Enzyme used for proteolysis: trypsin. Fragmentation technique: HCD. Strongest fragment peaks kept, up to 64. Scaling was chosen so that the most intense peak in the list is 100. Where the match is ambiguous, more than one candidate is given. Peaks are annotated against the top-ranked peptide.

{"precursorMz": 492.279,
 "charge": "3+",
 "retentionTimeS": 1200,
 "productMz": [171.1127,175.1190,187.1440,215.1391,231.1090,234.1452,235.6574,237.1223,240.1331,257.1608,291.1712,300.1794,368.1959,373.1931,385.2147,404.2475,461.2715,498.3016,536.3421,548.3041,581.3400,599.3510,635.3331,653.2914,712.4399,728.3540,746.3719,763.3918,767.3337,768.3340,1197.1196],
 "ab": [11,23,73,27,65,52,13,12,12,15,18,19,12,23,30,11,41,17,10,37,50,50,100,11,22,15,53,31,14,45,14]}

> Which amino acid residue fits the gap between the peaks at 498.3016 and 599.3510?
The distance between the peaks is 101.0494, which fits the residue mass of threonine (T), 101.0477.

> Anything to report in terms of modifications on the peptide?
No modifications to list.

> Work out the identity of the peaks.
234.1452,y(2)
404.2475,y(4)
461.2715,y(5)
548.3041,y(6)
635.3331,y(7)
763.3918,y(8)
257.1608,b(2)
385.2147,b(3)
498.3016,b(4)
599.3510,b(5)
300.1794,b(5)^2+
712.4399,b(6)
746.3719,y(8)-NH3
373.1931,y(8)-H2O^2+
240.1331,b(2)-NH3
368.1959,b(3)-NH3
581.3400,b(5)-H2O
291.1712,b(5)-H2O^2+
171.1127,internal-GL
187.1440,internal-IT-CO
215.1391,internal-IT

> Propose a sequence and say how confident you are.
KQQITIQSSGGLSK
Confidence: very high
Runners-up: -

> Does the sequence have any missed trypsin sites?
1 in total, after K1.

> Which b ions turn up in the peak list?
b2, b3, b4, b5 and b6.

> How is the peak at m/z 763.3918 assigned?
m/z 763.3918 is y(8): the last 8 residues (QSSGGLSK), charge 1+.